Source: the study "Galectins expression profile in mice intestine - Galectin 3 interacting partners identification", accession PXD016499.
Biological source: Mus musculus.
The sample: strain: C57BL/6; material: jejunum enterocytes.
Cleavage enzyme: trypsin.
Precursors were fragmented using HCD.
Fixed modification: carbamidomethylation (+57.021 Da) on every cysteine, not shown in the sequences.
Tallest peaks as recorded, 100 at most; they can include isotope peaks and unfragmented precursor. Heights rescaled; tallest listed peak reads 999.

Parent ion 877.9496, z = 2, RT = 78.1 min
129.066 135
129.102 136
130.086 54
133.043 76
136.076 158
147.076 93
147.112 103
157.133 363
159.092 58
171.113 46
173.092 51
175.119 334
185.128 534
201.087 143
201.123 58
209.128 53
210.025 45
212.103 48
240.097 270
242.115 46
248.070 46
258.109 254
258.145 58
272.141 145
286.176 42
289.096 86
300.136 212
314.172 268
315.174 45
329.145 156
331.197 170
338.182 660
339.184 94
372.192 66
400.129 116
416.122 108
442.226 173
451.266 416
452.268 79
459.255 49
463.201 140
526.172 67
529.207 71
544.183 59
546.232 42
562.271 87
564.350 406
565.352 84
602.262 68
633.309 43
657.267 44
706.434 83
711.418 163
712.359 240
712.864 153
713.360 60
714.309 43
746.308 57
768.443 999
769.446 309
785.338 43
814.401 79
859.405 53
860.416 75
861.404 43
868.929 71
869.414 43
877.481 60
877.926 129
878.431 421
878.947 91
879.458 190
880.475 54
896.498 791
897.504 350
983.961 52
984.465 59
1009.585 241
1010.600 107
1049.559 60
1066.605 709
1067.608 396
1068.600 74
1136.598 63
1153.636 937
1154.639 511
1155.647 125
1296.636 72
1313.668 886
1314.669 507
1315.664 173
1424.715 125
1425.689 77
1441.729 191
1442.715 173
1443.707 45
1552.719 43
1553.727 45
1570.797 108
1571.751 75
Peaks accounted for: [(175.119, "y1 +R"), (338.182, "y2 +Y"), (451.266, "y3 +I"), (564.350, "y4 +L"), (711.418, "y5 +F"), (768.443, "y6 +G"), (896.498, "y7 +Q"), (1009.585, "y8 +L"), (1066.605, "y9 +G"), (1153.636, "y10 +S"), (1313.668, "y11 +C"), (1441.729, "y12 +Q"), (185.128, "b2 +LA"), (314.172, "b3 +E"), (442.226, "b4 +Q"), (602.262, "b5 +C"), (746.308, "b7 +SG"), (859.405, "b8 +L"), (1136.598, "y10-NH3"), (1296.636, "y11-NH3"), (1424.715, "y12-NH3"), (712.359, "y12-H2O^2"), (1553.727, "y13-NH3"), (157.133, "a2"), (286.176, "a3"), (171.113, "int. GL"), (173.092, "int. AE-CO"), (201.087, "int. AE"), (240.097, "int. EQ-H2O"), (248.070, "int. CS"), (258.109, "int. EQ"), (258.145, "int. SGL"), (289.096, "int. QC"), (329.145, "int. AEQ"), (133.043, "Imm-C(cam)"), (136.076, "Imm-Y"), (315.174, "b3 iso1"), (339.184, "y2 iso1"), (452.268, "y3 iso1"), (565.352, "y4 iso1"), (712.864, "y12-H2O^2 iso1"), (713.360, "y12-H2O^2 iso2"), (769.446, "y6 iso1"), (897.504, "y7 iso1"), (1067.608, "y9 iso1"), (1154.639, "y10 iso1"), (1155.647, "y10 iso2"), (1314.669, "y11 iso1"), (1315.664, "y11 iso2")]
Interpretation: LAEQCSGLQGFLIYR (prob. 99%)
Calculated mass: 1753.8821 Da; Error: +1.4 ppm; Matched intensity: 74%; Bond coverage: 13 of 14; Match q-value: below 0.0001; From protein: Tubulin alpha chain-like 3 (Tubal3, Q3UX10); Residues: 132-146; Observed mass: 1753.885 Da